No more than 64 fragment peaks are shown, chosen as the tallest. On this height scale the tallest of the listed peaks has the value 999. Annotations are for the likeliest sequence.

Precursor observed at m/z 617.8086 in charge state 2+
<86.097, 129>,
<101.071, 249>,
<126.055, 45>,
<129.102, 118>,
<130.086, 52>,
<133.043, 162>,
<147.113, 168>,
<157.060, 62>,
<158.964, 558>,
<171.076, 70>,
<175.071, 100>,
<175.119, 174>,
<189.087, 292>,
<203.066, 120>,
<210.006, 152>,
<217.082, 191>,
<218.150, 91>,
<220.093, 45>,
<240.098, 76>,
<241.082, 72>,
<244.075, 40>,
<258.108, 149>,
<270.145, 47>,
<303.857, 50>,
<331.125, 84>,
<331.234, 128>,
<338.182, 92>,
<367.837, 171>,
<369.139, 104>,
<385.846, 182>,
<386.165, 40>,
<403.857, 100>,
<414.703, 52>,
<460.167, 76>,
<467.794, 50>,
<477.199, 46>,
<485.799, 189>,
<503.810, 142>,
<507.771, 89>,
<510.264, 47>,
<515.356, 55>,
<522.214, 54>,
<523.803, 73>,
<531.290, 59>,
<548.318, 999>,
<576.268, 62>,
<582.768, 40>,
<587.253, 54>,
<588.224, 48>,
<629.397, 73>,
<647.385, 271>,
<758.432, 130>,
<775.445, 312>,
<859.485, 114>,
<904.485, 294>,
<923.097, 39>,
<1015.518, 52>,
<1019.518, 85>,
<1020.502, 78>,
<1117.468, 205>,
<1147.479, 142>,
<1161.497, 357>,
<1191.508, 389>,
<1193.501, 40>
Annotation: y1 +R = 175.119, y2 +Y = 338.182, y4 +PI = 548.318, y5 +V = 647.385, y6 +Q = 775.445, y7 +E = 904.485, b2 +SD = 203.066, b3 +Q = 331.125, b4 +E = 460.167, b5 +Q = 588.224, y4-17 = 531.290, y8-17 = 1015.518, y8-18^2 = 507.771, a2 = 175.071, internal-QEQ = 386.165, L/I immonium = 86.097, Q immonium = 101.071
Shortlist:
1. SDQEQVPIYR	confident, 99%
Molecular formula: C53H83N15O19 | Theoretical neutral mass: 1233.5990 Da | Precursor error: +3.0 ppm | Bonds covered: 7 of 9 | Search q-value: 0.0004 | Residues the ladder does not order: S1-D2, P7-I8

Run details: Organism: Nitrososphaera viennensis EN76. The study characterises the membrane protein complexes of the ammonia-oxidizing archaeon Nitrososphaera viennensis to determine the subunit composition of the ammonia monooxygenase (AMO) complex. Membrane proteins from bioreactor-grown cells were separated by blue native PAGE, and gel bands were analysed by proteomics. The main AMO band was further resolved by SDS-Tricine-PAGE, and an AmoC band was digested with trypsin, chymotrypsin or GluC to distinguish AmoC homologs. The sample: strain: EN76; material: membrane fraction; medium: freshwater medium with ammonium chloride and pyruvate; setting: continuous bioreactor culture; extract: n-dodecyl-beta-D-maltoside solubilised membrane proteins, gel bands. The proteins had been digested by trypsin. Tandem mass spectra were obtained on Q Exactive HF. Processing: isotope clusters collapsed and converted to charge 1; other peaks left as measured.